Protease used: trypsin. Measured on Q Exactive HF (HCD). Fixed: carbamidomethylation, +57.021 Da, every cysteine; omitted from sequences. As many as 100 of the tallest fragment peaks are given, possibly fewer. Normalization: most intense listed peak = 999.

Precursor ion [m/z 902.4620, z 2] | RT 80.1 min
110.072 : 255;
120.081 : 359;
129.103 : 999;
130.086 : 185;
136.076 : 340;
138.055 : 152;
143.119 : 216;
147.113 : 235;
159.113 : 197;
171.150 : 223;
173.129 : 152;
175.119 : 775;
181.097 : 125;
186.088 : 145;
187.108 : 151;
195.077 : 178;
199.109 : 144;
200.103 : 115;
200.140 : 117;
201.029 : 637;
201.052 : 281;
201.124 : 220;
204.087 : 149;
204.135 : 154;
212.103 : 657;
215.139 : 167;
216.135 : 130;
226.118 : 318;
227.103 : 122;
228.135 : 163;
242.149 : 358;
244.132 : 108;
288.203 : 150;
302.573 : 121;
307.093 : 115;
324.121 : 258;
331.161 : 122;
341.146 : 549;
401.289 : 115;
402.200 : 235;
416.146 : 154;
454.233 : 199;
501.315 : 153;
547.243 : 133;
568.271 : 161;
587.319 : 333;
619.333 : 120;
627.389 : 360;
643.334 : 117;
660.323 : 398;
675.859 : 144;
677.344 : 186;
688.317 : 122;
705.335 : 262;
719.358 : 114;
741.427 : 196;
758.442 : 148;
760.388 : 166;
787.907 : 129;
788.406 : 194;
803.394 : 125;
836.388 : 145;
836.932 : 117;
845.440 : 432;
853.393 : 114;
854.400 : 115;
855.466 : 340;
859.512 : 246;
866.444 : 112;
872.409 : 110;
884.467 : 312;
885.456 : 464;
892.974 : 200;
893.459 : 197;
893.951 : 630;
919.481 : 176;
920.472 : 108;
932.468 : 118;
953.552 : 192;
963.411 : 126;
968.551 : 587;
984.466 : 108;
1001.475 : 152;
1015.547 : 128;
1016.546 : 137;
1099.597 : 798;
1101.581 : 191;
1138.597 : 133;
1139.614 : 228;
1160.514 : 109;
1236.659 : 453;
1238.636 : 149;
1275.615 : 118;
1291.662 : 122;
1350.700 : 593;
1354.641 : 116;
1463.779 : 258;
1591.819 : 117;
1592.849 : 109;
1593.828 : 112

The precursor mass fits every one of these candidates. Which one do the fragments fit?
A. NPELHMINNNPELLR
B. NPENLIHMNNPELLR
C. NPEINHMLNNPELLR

C

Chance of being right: 0.99
Fragment ions: y1 +R at 175.12, y2 +L at 288.20, y3 +L at 401.29, y5 +PE at 627.39, y6 +N at 741.43, y7 +N at 855.47, y8 +L at 968.55, y9 +M at 1099.60, y10 +H at 1236.66, y11 +N at 1350.70, y11^2+ at 675.86, y12 +I at 1463.78, y13 +E at 1592.85, y14^2+ +P at 845.44, b2 +NP at 212.10, b3 +E at 341.15, b4 +I at 454.23, b5 +N at 568.27, b6 +H at 705.34, b7 +M at 836.39, y13-H2O^2+ at 787.91, y13-NH3^2+ at 788.41, y14-NH3^2+ at 836.93, b2-NH3 at 195.08, b3-NH3 at 324.12, b6-NH3 at 688.32, b10-NH3 at 1160.51, precursor-H2O^2+ at 893.46, precursor-NH3^2+ at 893.95, int PE-CO at 199.11, int IN-CO at 200.14, int PE at 227.10, int IN at 228.14, H immonium at 110.07